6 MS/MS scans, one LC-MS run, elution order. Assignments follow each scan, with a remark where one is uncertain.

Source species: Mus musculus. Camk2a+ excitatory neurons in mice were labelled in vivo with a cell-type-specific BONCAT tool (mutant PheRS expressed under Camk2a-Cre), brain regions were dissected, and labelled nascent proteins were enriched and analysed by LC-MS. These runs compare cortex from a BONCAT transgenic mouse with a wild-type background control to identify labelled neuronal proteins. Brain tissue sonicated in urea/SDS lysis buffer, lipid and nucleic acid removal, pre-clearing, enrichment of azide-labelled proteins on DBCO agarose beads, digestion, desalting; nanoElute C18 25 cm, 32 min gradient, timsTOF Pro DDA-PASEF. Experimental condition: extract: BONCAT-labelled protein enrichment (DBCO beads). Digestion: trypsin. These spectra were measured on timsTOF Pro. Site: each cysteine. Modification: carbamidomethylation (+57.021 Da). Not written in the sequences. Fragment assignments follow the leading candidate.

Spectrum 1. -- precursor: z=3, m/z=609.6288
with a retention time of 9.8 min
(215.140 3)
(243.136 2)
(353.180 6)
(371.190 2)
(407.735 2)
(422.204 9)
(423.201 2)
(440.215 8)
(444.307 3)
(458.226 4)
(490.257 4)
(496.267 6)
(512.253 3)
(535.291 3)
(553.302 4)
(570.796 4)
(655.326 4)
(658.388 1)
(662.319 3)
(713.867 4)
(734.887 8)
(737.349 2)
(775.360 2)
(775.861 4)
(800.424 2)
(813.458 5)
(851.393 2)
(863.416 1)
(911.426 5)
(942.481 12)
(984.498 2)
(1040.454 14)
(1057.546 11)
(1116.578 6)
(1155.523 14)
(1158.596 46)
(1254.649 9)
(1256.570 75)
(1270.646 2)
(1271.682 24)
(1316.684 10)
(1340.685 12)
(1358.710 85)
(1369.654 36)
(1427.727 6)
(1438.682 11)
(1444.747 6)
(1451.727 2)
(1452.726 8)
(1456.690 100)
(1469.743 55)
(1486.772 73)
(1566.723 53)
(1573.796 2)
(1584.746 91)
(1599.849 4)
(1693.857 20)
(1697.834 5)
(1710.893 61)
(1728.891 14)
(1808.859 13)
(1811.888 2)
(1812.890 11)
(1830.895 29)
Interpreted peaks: 444.307 [y3 +IRR], 1155.523 [y9], 1256.570 [y10 +T], 1369.654 [y11 +I], 1456.690 [y12 +S], 1584.746 [y13 +Q], 1697.834 [y14 +I], 243.136 [b2 +EI], 371.190 [b3 +Q], 458.226 [b4 +S], 1057.546 [y9-H3PO4], 1158.596 [y10-H3PO4], 1271.682 [y11-H3PO4], 1358.710 [y12-H3PO4], 1438.682 [y12-H2O], 1486.772 [y13-H3PO4], 1566.723 [y13-H2O], 1599.849 [y14-H3PO4], 800.424 [y14-H3PO4++], 353.180 [b3-H2O], 440.215 [b4-H2O], 553.302 [b5-H2O], 655.326 [b6-NH3], 215.140 [a2]
Best hit: EIQSITDESRGS[Phospho]IRR (likely, 70%); or EIQSITDES[Phospho]RGSIRR (long shot, 20%)
The fragments leave the site open.
Measured neutral mass: 1825.865 Da

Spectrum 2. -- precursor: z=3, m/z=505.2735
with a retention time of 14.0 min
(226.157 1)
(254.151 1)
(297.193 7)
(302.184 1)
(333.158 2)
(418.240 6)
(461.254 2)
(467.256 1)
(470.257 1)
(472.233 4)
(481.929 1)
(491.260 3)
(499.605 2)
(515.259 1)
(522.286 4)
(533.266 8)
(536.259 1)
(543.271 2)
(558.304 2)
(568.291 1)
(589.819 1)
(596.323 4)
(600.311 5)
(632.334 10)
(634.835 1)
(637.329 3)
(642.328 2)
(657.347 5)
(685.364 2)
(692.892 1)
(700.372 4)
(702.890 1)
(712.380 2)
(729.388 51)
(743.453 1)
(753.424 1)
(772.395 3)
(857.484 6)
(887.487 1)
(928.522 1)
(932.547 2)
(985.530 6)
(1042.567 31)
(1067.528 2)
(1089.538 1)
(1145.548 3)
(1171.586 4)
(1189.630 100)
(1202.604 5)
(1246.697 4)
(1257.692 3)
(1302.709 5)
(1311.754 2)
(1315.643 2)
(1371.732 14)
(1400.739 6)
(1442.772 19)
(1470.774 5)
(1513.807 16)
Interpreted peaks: 418.240 [y4], 533.266 [y5 +D], 632.334 [y6 +V], 729.388 [y7 +P], 857.484 [y8 +K], 928.522 [y9 +A], 985.530 [y10 +G], 1042.567 [y11 +G], 1189.630 [y12 +F], 1302.709 [y13 +I], 1371.732 [y14 +S[Dehydrated]], 1442.772 [y15 +A], 634.835 [b14++], 515.259 [y5-H2O], 568.291 [b7-H2O], 499.605 [p-NH3+++], 1513.807 [p], 254.151 [AS[Dehydrated]I internal], 297.193 [AKP internal], 333.158 [FGGA internal]
Best hit: AAS[Dehydrated]IFGGAKPVDTAAR (very likely, 85%); or another sequence or form (long shot, 15%)
Measured neutral mass: 1512.799 Da

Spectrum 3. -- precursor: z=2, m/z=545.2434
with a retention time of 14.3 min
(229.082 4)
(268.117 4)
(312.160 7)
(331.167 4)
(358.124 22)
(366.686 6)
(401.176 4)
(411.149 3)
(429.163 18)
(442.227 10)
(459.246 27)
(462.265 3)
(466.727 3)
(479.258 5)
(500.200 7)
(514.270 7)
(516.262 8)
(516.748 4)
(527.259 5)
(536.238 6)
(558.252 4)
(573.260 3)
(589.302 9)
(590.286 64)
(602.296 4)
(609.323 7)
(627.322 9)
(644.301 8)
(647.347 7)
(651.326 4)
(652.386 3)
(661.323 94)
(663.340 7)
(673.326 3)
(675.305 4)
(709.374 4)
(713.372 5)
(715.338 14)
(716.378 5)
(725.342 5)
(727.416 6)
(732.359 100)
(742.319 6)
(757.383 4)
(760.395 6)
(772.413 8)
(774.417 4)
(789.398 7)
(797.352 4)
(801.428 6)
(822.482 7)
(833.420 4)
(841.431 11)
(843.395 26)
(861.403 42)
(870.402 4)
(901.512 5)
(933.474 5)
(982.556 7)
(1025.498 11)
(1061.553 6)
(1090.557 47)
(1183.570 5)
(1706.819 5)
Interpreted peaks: 459.246 [y3 +FHR], 590.286 [y4 +M], 661.323 [y5 +A], 331.167 [y5++], 732.359 [y6 +A], 366.686 [y6++], 861.403 [y7 +E], 466.727 [y8++ +A], 229.082 [b2 +[Formyl]-EA], 358.124 [b3 +E], 429.163 [b4 +A], 500.200 [b5 +A], 573.260 [y4-NH3], 644.301 [y5-NH3], 715.338 [y6-NH3], 843.395 [y7-H2O], 411.149 [b4-H2O], 536.238 [p-H2O++]
Best hit: [Formyl]-EAEAAMFHR (very likely, 90%)
Measured neutral mass: 1088.472 Da

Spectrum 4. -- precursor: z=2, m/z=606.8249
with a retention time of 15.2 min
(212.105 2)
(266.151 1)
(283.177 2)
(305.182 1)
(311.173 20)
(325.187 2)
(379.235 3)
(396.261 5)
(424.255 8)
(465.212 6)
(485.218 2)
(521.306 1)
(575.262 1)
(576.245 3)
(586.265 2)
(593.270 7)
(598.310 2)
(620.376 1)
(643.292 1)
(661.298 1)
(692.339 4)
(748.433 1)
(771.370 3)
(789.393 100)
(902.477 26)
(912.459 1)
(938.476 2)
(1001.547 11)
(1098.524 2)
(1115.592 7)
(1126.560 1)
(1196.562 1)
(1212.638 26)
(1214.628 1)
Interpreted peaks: 305.182 [y3 +TGK], 465.212 [y4 +C], 593.270 [y5 +Q], 692.339 [y6 +V], 789.393 [y7 +P], 902.477 [y8 +L], 1001.547 [y9 +V], 1115.592 [y10 +N], 212.105 [b2 +PN], 311.173 [b3 +V], 424.255 [b4 +L], 521.306 [b5 +P], 620.376 [b6 +V], 748.433 [b7 +Q], 575.262 [y5-H2O], 576.245 [y5-NH3], 283.177 [a3], 396.261 [a4], 598.310 [p-NH3++], 1212.638 [p], 325.187 [PVQ internal], 485.218 [PVQC internal], 586.265 [PVQCT internal]
Best hit: PNVLPVQCTGK (near certain, 99%)
Measured neutral mass: 1211.635 Da

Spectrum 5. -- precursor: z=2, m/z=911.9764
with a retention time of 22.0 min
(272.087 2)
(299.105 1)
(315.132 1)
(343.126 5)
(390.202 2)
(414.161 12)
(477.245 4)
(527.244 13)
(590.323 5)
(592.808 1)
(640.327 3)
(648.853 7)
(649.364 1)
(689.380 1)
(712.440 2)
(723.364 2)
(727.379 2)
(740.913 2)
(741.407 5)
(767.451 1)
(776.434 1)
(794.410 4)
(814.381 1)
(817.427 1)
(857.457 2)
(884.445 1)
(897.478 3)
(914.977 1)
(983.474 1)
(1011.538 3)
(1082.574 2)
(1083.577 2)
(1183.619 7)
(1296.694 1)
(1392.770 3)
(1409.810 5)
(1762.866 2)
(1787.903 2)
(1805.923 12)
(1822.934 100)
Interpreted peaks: 390.202 [y3 +QSR], 477.245 [y4 +S], 590.323 [y5 +L], 727.379 [y6 +H], 897.478 [y8 +GL], 1011.538 [y9 +N], 1082.574 [y10 +A], 1183.619 [y11 +T], 1296.694 [y12 +L], 648.853 [y12++], 1409.810 [y13 +L], 740.913 [y14++ +A], 776.434 [y15++ +A], 272.087 [b2 +[Formyl]-EN], 343.126 [b3 +A], 414.161 [b4 +A], 527.244 [b5 +L], 640.327 [b6 +L], 983.474 [b10], 1392.770 [y13-NH3], 723.364 [b7-H2O], 794.410 [b8-H2O], 315.132 [a3], 1822.934 [p], 1083.577 [y10 iso1]
Best hit: [Formyl]-ENAALLTANGLHLSQSR (very likely, 90%)
Measured neutral mass: 1821.938 Da

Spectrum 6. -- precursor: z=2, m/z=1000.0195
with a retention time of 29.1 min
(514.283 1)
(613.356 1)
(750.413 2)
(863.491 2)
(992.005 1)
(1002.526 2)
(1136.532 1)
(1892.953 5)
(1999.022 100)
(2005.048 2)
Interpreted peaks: 1136.532 [y11], 514.283 [b5], 613.356 [b6 +V], 750.413 [b7 +H], 863.491 [b8 +L], 1999.022 [p]
Best hit: [Formyl]-LASTLVHLGEYQAAVDGAR (long shot, 35%); or another sequence or form (likely, 65%)
Measured neutral mass: 1998.024 Da